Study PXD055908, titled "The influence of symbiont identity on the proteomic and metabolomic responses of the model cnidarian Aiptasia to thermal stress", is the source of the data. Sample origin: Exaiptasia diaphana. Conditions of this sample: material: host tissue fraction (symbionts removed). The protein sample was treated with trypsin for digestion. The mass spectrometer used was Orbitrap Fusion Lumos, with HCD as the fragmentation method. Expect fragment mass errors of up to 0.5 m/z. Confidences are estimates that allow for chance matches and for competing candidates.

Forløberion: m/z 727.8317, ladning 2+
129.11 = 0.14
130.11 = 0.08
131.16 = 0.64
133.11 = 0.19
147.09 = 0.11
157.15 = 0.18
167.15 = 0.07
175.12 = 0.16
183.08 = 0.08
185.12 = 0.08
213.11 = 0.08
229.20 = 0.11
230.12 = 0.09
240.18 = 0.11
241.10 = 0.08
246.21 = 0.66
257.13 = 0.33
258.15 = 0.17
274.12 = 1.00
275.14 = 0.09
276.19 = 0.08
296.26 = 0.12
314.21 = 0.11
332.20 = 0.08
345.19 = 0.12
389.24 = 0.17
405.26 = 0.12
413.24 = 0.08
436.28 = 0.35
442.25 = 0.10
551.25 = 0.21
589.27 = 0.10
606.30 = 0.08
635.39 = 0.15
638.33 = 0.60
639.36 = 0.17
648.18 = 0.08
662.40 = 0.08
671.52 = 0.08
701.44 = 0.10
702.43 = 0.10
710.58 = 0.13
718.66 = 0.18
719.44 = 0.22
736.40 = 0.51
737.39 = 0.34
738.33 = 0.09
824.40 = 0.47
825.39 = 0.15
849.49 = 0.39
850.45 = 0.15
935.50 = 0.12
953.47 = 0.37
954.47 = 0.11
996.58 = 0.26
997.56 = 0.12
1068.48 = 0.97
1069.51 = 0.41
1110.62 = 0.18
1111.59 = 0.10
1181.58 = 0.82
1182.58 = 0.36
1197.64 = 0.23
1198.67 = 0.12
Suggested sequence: C[Carbamidomethyl]PSNFITTETER, near certain, 99%
Monoisotopic mass: 1453.6507 Da; Backbone bonds with an ion: 9 of 11; Species: Exaiptasia diaphana; Observed mass: 1453.649 Da; Stretches of unproven order: T8-E9, T10-E11
Labelled peaks: y(1) at 175.12 | y(3) at 405.26 | y(5) at 635.39 | y(6) at 736.40 | y(7) at 849.49 | y(8) at 996.58 | y(9) at 1110.62 | y(10) at 1197.64 | y(11) 2+ at 648.18 | b(2) at 258.15 | b(3) at 345.19 | b(5) at 606.30 | y(1)-H2O at 157.15 | b(2)-H2O at 240.18 | b(4)-NH3 at 442.25 | b(5)-NH3 at 589.27 | b(6)-H2O at 701.44 | b(6)-NH3 at 702.43 | a(1) at 133.11 | y(7) 13C at 850.45 | y(8) 13C at 997.56 | y(9) 13C at 1111.59 | y(10) 13C at 1198.67